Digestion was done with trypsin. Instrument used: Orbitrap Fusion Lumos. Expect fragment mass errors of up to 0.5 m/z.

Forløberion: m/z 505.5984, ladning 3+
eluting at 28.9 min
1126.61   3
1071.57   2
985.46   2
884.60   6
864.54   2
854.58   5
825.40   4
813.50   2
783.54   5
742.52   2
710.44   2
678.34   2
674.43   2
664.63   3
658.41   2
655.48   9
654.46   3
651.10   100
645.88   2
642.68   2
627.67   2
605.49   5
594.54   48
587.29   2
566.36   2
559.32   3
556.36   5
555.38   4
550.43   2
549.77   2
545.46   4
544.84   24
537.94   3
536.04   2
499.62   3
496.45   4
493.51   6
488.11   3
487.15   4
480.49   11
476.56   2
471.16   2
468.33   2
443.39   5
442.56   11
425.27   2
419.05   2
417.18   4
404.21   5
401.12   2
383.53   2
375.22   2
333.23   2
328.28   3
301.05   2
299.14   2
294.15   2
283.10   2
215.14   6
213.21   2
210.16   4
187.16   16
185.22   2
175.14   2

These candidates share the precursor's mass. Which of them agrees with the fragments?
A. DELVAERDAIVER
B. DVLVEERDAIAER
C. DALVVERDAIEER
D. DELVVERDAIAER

B.

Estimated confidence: firm, 99%
Ion assignments: 175.14 is y1, 187.16 is a2, 215.14 is b2, 328.28 is b3, 480.49 is y8 2+, 544.84 is y9 2+, 556.36 is b5, 559.32 is y5, 594.54 is y10 2+, 651.10 is y11 2+